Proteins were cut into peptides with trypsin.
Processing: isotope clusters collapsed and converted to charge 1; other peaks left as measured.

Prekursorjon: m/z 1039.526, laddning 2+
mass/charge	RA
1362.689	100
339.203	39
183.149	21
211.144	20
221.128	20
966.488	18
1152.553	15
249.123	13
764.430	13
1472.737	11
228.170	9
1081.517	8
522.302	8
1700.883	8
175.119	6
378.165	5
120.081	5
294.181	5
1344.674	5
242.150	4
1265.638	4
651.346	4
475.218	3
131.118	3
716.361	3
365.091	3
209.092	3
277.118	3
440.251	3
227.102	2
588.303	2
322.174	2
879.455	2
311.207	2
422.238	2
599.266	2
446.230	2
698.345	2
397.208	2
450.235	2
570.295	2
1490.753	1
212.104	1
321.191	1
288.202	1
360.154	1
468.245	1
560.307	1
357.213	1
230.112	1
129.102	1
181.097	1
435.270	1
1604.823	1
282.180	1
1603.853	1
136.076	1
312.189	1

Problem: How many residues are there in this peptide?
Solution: It contains 18 residues.

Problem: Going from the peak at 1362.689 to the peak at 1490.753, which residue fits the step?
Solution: It works out to 128.064, which fits glutamine (Q) (residue mass 128.059).

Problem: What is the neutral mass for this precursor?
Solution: Neutral mass = 2 × (m/z − 1.00728) = 2077.037 Da.

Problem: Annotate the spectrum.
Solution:
175.119 → y1
288.202 → y2
435.270 → y3
522.302 → y4
651.346 → y5
764.430 → y6
879.455 → y7
966.488 → y8
1081.517 → y9
1152.553 → y10
1265.638 → y11
1362.689 → y12
1490.753 → y13
1700.883 → y15
249.123 → b2
378.165 → b3
475.218 → b4
588.303 → b5
716.361 → b6
1344.674 → y12-H2O
1472.737 → y13-H2O
360.154 → b3-H2O
570.295 → b5-H2O
698.345 → b6-H2O
221.128 → a2
560.307 → a5
183.149 → int PL-CO
209.092 → int EP-H2O
211.144 → int PL
227.102 → int EP
242.150 → int LQ
277.118 → int FE
282.180 → int PIA
339.203 → int PLQ
397.208 → int PIAD
468.245 → int EPLQ
599.266 → int PIADSD
120.081 → immonium F

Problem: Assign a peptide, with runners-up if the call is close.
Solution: {"TFEPLQPIADSDIESFLR": "secure, 99%"}

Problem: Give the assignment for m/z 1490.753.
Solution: What appears at m/z 1490.753 is y13, namely the last 13 residues (QPIADSDIESFLR), charge 1+.